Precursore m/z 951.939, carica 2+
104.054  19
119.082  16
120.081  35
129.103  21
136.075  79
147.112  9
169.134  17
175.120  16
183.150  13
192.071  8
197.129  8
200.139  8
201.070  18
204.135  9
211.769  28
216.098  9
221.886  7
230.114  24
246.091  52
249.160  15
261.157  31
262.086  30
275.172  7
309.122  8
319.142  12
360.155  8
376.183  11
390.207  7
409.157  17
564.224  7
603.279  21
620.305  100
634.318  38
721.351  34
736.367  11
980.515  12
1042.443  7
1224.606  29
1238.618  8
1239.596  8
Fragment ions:
| m/z | ion |
|---|---|
| 147.112 | y1+ |
| 261.157 | y2+ |
| 376.183 | y3+ |
| 620.305 | y5+ |
| 721.351 | y6+ |
| 1224.606 | y11+ |
| 262.086 | b2+ |
| 409.157 | b3+ |
| 129.103 | y1-H2O+ |
| 603.279 | y5-NH3+ |
| 319.142 | NFG internal |
| 360.155 | PFD internal |
| 104.054 | imm(M) |
| 120.081 | imm(F) |
Proposed sequence: M[Oxidation]NFGNVSTAMITPFDNK
P(correct): 0.75
Other candidates: MNFGNVSTAM[Oxidation]ITPFDNK, probability 0.25
Source protein: 4-hydroxy-tetrahydrodipicolinate synthase (dapA, Q04796) | Location: 1-17 | Observed mass: 1901.863 Da

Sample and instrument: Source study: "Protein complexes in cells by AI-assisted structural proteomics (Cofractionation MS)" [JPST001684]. The sample under study is from Bacillus subtilis subsp. subtilis str. 168. Protein digestion was performed with trypsin. Data were collected on Q Exactive.